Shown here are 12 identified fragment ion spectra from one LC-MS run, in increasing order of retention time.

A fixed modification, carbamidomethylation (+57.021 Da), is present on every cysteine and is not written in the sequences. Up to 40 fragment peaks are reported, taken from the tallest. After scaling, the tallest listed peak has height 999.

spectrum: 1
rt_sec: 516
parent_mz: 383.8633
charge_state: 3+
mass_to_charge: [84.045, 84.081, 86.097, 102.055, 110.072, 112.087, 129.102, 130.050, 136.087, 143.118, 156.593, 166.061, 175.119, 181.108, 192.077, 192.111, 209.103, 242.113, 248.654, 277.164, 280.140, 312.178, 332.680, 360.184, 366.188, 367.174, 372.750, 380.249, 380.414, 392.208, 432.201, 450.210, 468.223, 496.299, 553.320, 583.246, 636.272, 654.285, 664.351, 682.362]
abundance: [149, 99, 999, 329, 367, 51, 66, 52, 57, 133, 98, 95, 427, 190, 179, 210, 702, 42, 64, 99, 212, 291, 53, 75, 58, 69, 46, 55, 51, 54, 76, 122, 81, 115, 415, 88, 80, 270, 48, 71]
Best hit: AHASTEGIAHR (very high, 99%)
Monoisotopic mass: 1148.5687 Da
Peak labels:
m/z 175.12: y1 +R
m/z 312.18: y2 +H
m/z 156.59: y2 2+
m/z 192.11: y3 2+ +A
m/z 496.30: y4 +I
m/z 248.65: y4 2+
m/z 553.32: y5 +G
m/z 277.16: y5 2+
m/z 682.36: y6 +E
m/z 392.21: y7 2+ +T
m/z 360.18: y10 3+ +HAS
m/z 209.10: b2 +AH
m/z 280.14: b3 +A
m/z 367.17: b4 +S
m/z 468.22: b5 +T
m/z 654.29: b7 +EG
m/z 366.19: y3-NH3
m/z 664.35: y6-H2O
m/z 332.68: y6-H2O 2+
m/z 450.21: b5-H2O
m/z 636.27: b7-H2O
m/z 181.11: a2
m/z 84.05: imm E-H2O
m/z 86.10: imm L/I
m/z 102.06: imm E
m/z 110.07: imm H
m/z 112.09: imm R-NH3

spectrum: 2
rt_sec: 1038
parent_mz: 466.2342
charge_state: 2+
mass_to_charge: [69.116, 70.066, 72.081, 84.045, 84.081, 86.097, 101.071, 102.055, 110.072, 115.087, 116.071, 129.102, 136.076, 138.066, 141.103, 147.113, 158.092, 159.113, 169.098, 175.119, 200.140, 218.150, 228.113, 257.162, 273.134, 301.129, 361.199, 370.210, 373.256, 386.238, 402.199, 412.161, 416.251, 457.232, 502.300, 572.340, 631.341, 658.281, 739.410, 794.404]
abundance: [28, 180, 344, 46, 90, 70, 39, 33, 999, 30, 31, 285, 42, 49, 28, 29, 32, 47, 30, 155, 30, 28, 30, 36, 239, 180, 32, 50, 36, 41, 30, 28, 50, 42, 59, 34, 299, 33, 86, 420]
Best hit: HYEEVVR (very high, 99%)
Monoisotopic mass: 930.4559 Da
Peak labels:
m/z 175.12: y1 +R
m/z 373.26: y3 +VV
m/z 502.30: y4 +E
m/z 631.34: y5 +E
m/z 794.40: y6 +Y
m/z 301.13: b2 +HY
m/z 658.28: b5 +EEV
m/z 158.09: y1-NH3
m/z 257.16: y2-NH3
m/z 412.16: b3-H2O
m/z 273.13: a2
m/z 457.23: p-H2O 2+
m/z 72.08: imm V
m/z 84.05: imm E-H2O
m/z 102.06: imm E
m/z 110.07: imm H
m/z 136.08: imm Y

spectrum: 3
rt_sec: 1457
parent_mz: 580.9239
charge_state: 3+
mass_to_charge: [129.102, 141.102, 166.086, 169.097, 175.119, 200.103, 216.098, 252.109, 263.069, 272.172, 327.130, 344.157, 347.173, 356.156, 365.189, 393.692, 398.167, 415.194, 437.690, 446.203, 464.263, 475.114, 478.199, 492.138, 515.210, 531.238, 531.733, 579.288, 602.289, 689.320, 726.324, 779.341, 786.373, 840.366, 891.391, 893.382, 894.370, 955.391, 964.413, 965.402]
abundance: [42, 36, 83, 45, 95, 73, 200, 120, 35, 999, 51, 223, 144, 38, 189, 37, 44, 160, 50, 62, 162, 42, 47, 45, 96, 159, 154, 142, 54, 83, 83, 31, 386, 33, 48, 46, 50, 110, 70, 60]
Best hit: HNIVDM[+15.9949]NDPSQSDPR (very high, 99%)
Monoisotopic mass: 1739.7533 Da
Peak labels:
m/z 175.12: y1 +R
m/z 272.17: y2 +P
m/z 602.29: y5 +QSD
m/z 689.32: y6 +S
m/z 786.37: y7 +P
m/z 393.69: y7 2+
m/z 252.11: b2 +HN
m/z 365.19: b3 +I
m/z 464.26: b4 +V
m/z 579.29: b5 +D
m/z 726.32: b6 +M[+15.9949]
m/z 840.37: b7 +N
m/z 955.39: b8 +D
m/z 478.20: b8 2+
m/z 891.39: b8-CH4SO
m/z 216.10: internal SQ
m/z 263.07: internal DM[+15.9949]
m/z 327.13: internal NDP
m/z 492.14: internal DM[+15.9949]ND
m/z 515.21: internal PSQSD

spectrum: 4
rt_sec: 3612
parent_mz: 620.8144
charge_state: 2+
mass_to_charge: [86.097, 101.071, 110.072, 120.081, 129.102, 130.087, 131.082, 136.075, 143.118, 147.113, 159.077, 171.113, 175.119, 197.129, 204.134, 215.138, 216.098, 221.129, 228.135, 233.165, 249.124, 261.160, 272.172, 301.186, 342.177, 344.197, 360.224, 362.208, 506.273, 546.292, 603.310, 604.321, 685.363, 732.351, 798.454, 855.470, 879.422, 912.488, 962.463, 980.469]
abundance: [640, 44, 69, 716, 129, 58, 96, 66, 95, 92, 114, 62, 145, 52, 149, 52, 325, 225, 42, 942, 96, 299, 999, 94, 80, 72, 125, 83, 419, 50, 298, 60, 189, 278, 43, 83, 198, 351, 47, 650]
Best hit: FITFEGGEGVGK (very high, 99%)
Monoisotopic mass: 1239.6136 Da
Peak labels:
m/z 147.11: y1 +K
m/z 204.13: y2 +G
m/z 360.22: y4 +GV
m/z 546.29: y6 +GE
m/z 603.31: y7 +G
m/z 732.35: y8 +E
m/z 879.42: y9 +F
m/z 980.47: y10 +T
m/z 261.16: b2 +FI
m/z 362.21: b3 +T
m/z 129.10: y1-H2O
m/z 130.09: y1-NH3
m/z 962.46: y10-H2O
m/z 344.20: b3-H2O
m/z 233.17: a2
m/z 197.13: internal IT-H2O
m/z 215.14: internal IT
m/z 221.13: internal TF-CO
m/z 249.12: internal TF
m/z 86.10: imm L/I
m/z 120.08: imm F

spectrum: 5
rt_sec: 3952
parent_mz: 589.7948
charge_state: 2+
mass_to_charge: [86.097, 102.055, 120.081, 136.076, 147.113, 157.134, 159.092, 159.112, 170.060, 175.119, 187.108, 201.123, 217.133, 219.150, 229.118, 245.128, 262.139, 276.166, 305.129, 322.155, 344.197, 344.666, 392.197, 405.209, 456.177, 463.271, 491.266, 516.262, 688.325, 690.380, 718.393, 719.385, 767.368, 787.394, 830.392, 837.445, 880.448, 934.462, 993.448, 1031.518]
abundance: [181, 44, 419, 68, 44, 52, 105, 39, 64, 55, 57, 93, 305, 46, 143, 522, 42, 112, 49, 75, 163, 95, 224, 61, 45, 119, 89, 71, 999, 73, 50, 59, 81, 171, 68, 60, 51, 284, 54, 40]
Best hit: FPFVPADETR (very high, 99%)
Monoisotopic mass: 1177.5768 Da
Peak labels:
m/z 175.12: y1 +R
m/z 276.17: y2 +T
m/z 405.21: y3 +E
m/z 688.33: y6 +PAD
m/z 344.67: y6 2+
m/z 787.39: y7 +V
m/z 934.46: y8 +F
m/z 1031.52: y9 +P
m/z 516.26: y9 2+
m/z 245.13: b2 +FP
m/z 392.20: b3 +F
m/z 491.27: b4 +V
m/z 217.13: a2
m/z 463.27: a4
m/z 344.20: internal PFV
m/z 102.06: imm E
m/z 120.08: imm F

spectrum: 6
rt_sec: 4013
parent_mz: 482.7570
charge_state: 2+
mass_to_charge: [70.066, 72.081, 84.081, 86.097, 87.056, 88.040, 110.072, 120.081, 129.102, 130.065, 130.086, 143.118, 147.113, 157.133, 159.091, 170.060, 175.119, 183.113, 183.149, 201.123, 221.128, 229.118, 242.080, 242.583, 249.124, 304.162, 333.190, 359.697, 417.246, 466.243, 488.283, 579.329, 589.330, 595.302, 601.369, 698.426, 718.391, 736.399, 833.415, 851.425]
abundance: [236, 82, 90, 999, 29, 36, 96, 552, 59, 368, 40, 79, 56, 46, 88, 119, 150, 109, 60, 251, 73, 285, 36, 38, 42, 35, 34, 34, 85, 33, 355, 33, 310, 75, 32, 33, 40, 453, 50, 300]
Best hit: LDFTALER (very high, 99%)
Monoisotopic mass: 963.5025 Da
Peak labels:
m/z 175.12: y1 +R
m/z 304.16: y2 +E
m/z 417.25: y3 +L
m/z 488.28: y4 +A
m/z 589.33: y5 +T
m/z 736.40: y6 +F
m/z 851.43: y7 +D
m/z 229.12: b2 +LD
m/z 718.39: y6-H2O
m/z 359.70: y6-H2O 2+
m/z 833.42: y7-H2O
m/z 201.12: a2
m/z 221.13: internal FT-CO
m/z 249.12: internal FT
m/z 86.10: imm L/I
m/z 88.04: imm D
m/z 120.08: imm F

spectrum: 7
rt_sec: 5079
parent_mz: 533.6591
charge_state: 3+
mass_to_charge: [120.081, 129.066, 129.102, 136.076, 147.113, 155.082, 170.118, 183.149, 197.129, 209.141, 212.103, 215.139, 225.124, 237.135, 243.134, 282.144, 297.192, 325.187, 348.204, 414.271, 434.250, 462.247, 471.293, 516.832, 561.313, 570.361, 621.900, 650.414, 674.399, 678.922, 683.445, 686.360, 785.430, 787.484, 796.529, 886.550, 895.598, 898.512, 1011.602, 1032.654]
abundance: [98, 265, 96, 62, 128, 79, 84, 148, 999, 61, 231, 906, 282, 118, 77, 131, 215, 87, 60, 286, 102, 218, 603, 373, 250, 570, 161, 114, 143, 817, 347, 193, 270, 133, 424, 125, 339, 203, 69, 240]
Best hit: EIGGPIHVLIVGPGLK (very high, 99%)
Monoisotopic mass: 1597.9556 Da
Peak labels:
m/z 147.11: y1 +K
m/z 414.27: y4 +PGL
m/z 471.29: y5 +G
m/z 570.36: y6 +V
m/z 683.45: y7 +I
m/z 796.53: y8 +L
m/z 895.60: y9 +V
m/z 1032.65: y10 +H
m/z 516.83: y10 2+
m/z 621.90: y12 2+ +PI
m/z 650.41: y13 2+ +G
m/z 678.92: y14 2+ +G
m/z 243.13: b2 +EI
m/z 129.10: y1-H2O
m/z 225.12: b2-H2O
m/z 282.14: b3-H2O
m/z 686.36: b7-H2O
m/z 785.43: b8-H2O
m/z 898.51: b9-H2O
m/z 1011.60: b10-H2O
m/z 215.14: a2
m/z 155.08: internal GP
m/z 209.14: internal HV-CO
m/z 212.10: internal GGP
m/z 237.14: internal HV
m/z 325.19: internal IGGP
m/z 348.20: internal PIH

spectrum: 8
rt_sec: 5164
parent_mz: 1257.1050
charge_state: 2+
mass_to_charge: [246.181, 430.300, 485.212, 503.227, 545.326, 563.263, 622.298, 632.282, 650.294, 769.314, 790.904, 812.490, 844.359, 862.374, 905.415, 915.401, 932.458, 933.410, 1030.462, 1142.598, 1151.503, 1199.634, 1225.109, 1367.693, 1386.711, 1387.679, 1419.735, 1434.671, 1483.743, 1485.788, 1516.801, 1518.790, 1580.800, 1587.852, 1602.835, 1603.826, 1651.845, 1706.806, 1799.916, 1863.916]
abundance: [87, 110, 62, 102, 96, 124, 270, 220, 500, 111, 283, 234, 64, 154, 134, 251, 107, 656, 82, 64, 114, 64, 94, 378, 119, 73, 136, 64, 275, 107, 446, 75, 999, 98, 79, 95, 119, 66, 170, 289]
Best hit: SPFGGGFPDSPPPMSNEPAVDAIVK (high, 90%)
Monoisotopic mass: 2512.1944 Da
Peak labels:
m/z 246.18: y2 +VK
m/z 430.30: y4 +AI
m/z 545.33: y5 +D
m/z 812.49: y8 +PAV
m/z 1142.60: y11 +SNE
m/z 1651.85: y16
m/z 1863.92: y18 +PD
m/z 932.46: y18 2+
m/z 503.23: b6
m/z 650.29: b7 +F
m/z 862.37: b9 +PD
m/z 485.21: b6-H2O
m/z 632.28: b7-H2O
m/z 844.36: b9-H2O
m/z 622.30: a7
m/z 563.26: internal PFGGGF

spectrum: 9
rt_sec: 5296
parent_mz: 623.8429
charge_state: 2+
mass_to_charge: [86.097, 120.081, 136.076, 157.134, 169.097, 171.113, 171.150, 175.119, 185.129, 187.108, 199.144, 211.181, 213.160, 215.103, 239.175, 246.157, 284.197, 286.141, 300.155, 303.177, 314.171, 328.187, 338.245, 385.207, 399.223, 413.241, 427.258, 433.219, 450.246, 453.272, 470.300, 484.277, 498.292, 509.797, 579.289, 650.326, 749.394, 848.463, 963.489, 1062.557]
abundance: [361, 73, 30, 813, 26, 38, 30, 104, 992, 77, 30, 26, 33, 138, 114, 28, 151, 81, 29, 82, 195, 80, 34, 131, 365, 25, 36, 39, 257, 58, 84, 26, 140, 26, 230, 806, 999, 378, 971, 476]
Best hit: ALVDVVAEFGAR (very high, 99%)
Monoisotopic mass: 1245.6717 Da
Peak labels:
m/z 175.12: y1 +R
m/z 246.16: y2 +A
m/z 303.18: y3 +G
m/z 450.25: y4 +F
m/z 579.29: y5 +E
m/z 650.33: y6 +A
m/z 749.39: y7 +V
m/z 848.46: y8 +V
m/z 963.49: y9 +D
m/z 1062.56: y10 +V
m/z 185.13: b2 +AL
m/z 284.20: b3 +V
m/z 399.22: b4 +D
m/z 498.29: b5 +V
m/z 433.22: y4-NH3
m/z 157.13: a2
m/z 470.30: a5
m/z 171.11: internal VA
m/z 171.15: internal VV-CO
m/z 187.11: internal VD-CO
m/z 199.14: internal VV
m/z 213.16: internal LV
m/z 215.10: internal VD
m/z 300.16: internal VAE
m/z 314.17: internal VDV
m/z 328.19: internal LVD
m/z 385.21: internal DVVA
m/z 413.24: internal VDVV
m/z 427.26: internal LVDV
m/z 86.10: imm L/I
m/z 120.08: imm F

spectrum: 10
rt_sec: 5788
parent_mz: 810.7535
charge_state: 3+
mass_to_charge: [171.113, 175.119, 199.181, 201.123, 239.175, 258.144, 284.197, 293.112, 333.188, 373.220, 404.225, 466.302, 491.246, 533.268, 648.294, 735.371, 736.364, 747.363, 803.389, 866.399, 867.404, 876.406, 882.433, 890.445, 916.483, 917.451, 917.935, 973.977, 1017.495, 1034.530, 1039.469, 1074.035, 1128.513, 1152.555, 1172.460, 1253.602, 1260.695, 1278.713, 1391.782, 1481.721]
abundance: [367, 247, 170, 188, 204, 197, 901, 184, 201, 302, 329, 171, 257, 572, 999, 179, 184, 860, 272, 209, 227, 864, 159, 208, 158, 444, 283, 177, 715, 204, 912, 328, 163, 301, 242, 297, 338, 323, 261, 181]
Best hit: GLLISITGGHDLTLYEVDEAASR (very high, 99%)
Monoisotopic mass: 2429.2438 Da
Peak labels:
m/z 175.12: y1 +R
m/z 333.19: y3 +AS
m/z 404.23: y4 +A
m/z 533.27: y5 +E
m/z 648.29: y6 +D
m/z 747.36: y7 +V
m/z 876.41: y8 +E
m/z 1039.47: y9 +Y
m/z 1152.56: y10 +L
m/z 1253.60: y11 +T
m/z 1481.72: y13 +DL
m/z 973.98: y18 2+
m/z 1017.50: y19 2+ +S
m/z 1074.04: y20 2+ +I
m/z 171.11: b2 +GL
m/z 284.20: b3 +L
m/z 1278.71: b13
m/z 1391.78: b14 +L
m/z 466.30: b5-H2O
m/z 1260.70: b13-H2O
m/z 201.12: internal IS
m/z 293.11: internal YE

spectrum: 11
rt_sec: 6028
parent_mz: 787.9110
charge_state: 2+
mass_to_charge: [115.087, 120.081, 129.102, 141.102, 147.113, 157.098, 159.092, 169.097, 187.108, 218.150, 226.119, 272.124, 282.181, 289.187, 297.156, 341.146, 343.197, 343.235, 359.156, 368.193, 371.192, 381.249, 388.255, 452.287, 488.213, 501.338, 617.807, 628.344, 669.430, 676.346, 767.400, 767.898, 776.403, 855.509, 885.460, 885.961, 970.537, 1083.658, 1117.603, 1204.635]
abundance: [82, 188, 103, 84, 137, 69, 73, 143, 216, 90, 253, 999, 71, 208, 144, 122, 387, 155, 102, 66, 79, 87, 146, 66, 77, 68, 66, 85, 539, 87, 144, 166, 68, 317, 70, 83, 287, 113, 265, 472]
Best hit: VGDVSFDWPALVAAK (very high, 99%)
Monoisotopic mass: 1573.8140 Da
Peak labels:
m/z 147.11: y1 +K
m/z 218.15: y2 +A
m/z 289.19: y3 +A
m/z 388.26: y4 +V
m/z 501.34: y5 +L
m/z 669.43: y7 +PA
m/z 855.51: y8 +W
m/z 970.54: y9 +D
m/z 1117.60: y10 +F
m/z 1204.64: y11 +S
m/z 157.10: b2 +VG
m/z 272.12: b3 +D
m/z 371.19: b4 +V
m/z 129.10: a2
m/z 343.20: a4
m/z 141.10: internal PA-CO
m/z 169.10: internal PA
m/z 187.11: internal VS
m/z 282.18: internal PAL
m/z 359.16: internal GDVS
m/z 381.25: internal PALV
m/z 452.29: internal PALVA
m/z 120.08: imm F
m/z 159.09: imm W

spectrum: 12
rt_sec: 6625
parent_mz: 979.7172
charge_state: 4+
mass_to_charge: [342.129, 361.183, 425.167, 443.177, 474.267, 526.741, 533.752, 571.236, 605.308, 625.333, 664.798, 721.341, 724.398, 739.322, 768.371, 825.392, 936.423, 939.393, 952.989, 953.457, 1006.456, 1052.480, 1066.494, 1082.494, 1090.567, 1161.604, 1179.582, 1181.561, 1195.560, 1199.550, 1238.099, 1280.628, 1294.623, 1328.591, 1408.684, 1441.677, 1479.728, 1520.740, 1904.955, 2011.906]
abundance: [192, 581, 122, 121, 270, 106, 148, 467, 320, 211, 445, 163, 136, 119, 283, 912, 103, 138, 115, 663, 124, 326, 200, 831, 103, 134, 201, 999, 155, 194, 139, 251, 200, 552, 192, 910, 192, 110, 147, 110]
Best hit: FDPNQHEALFEIPDETQPAGTVAQVVEQGYMIGER (very high, 99%)
Monoisotopic mass: 3914.8421 Da
Peak labels:
m/z 361.18: y3 +GER
m/z 474.27: y4 +I
m/z 605.31: y5 +M
m/z 768.37: y6 +Y
m/z 825.39: y7 +G
m/z 953.46: y8 +Q
m/z 1082.49: y9 +E
m/z 1181.56: y10 +V
m/z 1280.63: y11 +V
m/z 1408.68: y12 +Q
m/z 1479.73: y13 +A
m/z 1904.96: y18
m/z 952.99: y18 2+
m/z 1238.10: y23 2+
m/z 739.32: b6
m/z 939.39: b8 +EA
m/z 1052.48: b9 +L
m/z 526.74: b9 2+
m/z 1199.55: b10 +F
m/z 1328.59: b11 +E
m/z 664.80: b11 2+
m/z 1441.68: b12 +I
m/z 721.34: b12 2+
m/z 2011.91: b17
m/z 1006.46: b17 2+
m/z 936.42: y8-NH3
m/z 342.13: internal PDE
m/z 443.18: internal PDET
m/z 571.24: internal PDETQ

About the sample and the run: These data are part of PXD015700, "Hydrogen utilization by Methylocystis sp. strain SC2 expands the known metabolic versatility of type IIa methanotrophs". The analysed material came from Methylocystis hydrogenophila. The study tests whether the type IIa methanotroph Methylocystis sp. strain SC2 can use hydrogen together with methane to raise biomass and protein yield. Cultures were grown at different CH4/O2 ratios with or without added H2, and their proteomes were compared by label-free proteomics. The sample: strain: SC2; material: cells. For digestion, trypsin was used. The mass spectrometer was Q Exactive.